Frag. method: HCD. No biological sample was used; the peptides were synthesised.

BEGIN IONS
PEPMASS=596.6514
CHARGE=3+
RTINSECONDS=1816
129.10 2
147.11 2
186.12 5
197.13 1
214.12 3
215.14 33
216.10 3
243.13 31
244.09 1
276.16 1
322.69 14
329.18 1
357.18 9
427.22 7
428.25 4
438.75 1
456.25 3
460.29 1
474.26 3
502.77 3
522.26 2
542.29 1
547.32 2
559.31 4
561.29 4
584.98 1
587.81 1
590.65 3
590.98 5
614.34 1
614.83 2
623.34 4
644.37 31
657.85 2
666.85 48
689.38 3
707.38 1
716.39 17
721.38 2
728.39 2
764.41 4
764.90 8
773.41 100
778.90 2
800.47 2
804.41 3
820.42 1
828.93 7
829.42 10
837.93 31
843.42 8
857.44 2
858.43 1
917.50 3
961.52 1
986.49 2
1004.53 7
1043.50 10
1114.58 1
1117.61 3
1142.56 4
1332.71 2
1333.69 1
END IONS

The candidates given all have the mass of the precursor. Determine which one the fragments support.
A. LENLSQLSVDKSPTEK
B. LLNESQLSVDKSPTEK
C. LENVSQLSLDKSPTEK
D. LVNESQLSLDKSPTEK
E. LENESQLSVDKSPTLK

(C)
Counting the matched b and y ions gives 13 for A, 9 for B, 22 for C, 18 for D and 6 for E.

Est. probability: 99%
Peak identities: y1-H2O = 129.10, y1 = 147.11, NV-CO internal = 186.12, NV internal = 214.12, a2 = 215.14, SQ internal = 216.10, b2 = 243.13, EN internal = 244.09, y2 = 276.16, a3 = 329.18, b3 = 357.18, a4 = 428.25, b4 = 456.25, y4 = 474.26, y9(2+) = 502.77, y10(2+) = 559.31, y5 = 561.29, precursor-H2O(3+) = 590.65, precursor-NH3(3+) = 590.98, b11(2+) = 614.34, y11-NH3(2+) = 614.83, y11(2+) = 623.34, b12(2+) = 657.85, y12(2+) = 666.85, y6 = 689.38, y13-H2O(2+) = 707.38, y13(2+) = 716.39, y14-H2O(2+) = 764.41, y14-NH3(2+) = 764.90, y14(2+) = 773.41, y7 = 804.41, y15-H2O(2+) = 828.93, y15-NH3(2+) = 829.42, y15(2+) = 837.93, y8 = 917.50, y9 = 1004.53, y10 = 1117.61, y12 = 1332.71
Probably mixed in: IRLESEEEGVPSTAIR (3+, m/z 595.98): y4 = 460.29, y5 = 547.32, y6 = 644.37, b6 = 728.39, y8 = 800.47, b7 = 857.44, b9 = 1043.50, b10 = 1142.56